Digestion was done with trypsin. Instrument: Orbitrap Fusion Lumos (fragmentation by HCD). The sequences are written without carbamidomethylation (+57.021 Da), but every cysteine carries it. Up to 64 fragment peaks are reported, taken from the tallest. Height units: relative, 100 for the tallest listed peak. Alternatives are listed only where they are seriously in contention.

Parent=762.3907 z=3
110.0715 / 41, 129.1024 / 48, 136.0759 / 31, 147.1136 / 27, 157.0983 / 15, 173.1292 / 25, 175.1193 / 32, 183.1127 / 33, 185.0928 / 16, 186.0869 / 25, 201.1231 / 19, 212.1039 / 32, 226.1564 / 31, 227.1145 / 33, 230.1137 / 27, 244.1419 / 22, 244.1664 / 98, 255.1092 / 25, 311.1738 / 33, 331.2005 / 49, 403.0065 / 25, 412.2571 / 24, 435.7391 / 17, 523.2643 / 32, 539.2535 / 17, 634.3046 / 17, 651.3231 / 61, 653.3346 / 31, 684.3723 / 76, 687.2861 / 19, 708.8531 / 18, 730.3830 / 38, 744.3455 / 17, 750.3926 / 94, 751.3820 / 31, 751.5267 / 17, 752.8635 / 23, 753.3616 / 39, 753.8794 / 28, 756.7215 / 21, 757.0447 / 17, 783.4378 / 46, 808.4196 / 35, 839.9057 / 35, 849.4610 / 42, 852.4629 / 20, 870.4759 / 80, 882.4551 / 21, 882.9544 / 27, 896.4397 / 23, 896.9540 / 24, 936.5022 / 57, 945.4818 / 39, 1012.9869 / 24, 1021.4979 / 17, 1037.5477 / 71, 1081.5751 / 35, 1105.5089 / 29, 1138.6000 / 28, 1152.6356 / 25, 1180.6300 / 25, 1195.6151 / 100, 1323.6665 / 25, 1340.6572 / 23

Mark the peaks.
244.1664: y(2); 870.4759: b(8); 684.3723: b(6); 331.2005: y(3); 129.1024: y(1)-H2O; 783.4378: b(7); 110.0715: immonium H; 945.4818: y(8); 839.9057: b(15)²⁺; 1081.5751: b(10); 808.4196: y(7); 227.1145: b(2)-NH3; 311.1738: internal PNV; 226.1564: y(2)-H2O; 136.0759: immonium Y; 1105.5089: y(9); 147.1136: y(1); 1152.6356: a(11); 1180.6300: b(11); 1012.9869: b(18)-NH3²⁺; 1340.6572: b(12); 896.4397: b(16)²⁺; 244.1419: b(2); 756.7215: prec-NH3³⁺; 852.4629: b(8)-H2O; 1021.4979: b(18)²⁺; 435.7391: b(8)²⁺; 157.0983: y(3)-H2O²⁺

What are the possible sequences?
* SRPTLEVSPNVCHSNIYSPK [0.90]

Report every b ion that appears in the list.
b2, b6, b7, b8, b10, b11, b12, b15, b16 and b18.